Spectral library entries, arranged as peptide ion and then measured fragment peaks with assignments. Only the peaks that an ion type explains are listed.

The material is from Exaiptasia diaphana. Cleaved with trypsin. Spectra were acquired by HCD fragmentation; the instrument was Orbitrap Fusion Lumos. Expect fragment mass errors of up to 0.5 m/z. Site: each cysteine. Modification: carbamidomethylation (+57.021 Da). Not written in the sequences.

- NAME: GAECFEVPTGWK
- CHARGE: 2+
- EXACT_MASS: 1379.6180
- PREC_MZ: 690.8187
| ProductMz | Abund | label |
| :--- | :--- | :--- |
| 120.07 | 47.2 | immonium F |
| 129.10 | 100.0 | b2 or y1-H2O |
| 147.02 | 44.4 | y1 |
| 159.03 | 50.6 | immonium W |
| 258.09 | 30.9 | b3 |
| 588.26 | 84.1 | y5 |
| 589.25 | 30.4 | y5 iso1 |
| 687.31 | 32.6 | y6 |
| 816.39 | 34.3 | y7 |
| 963.41 | 35.8 | y8 |
| 964.38 | 25.6 | y8 iso1 |
ID confidence: 99%

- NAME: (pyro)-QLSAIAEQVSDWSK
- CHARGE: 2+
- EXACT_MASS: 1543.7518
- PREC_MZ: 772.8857
| ProductMz | Abund | label |
| :--- | :--- | :--- |
| 234.07 | 64.9 | y2 |
| 312.08 | 40.1 | b3 |
| 355.13 | 74.2 | a4 |
| 365.14 | 56.8 | b4-H2O |
| 383.17 | 85.9 | b4 |
| 420.11 | 28.8 | y3 |
| 468.19 | 43.9 | a5 |
| 496.20 | 42.4 | b5 |
| 622.22 | 33.6 | y5 |
| 678.27 | 38.7 | b7-H2O |
| 806.30 | 82.2 | b8-H2O |
| 978.33 | 44.0 | y8 |
| 1049.31 | 100.0 | y9 |
| 1050.32 | 55.6 | y9 iso1 |
ID confidence: 99%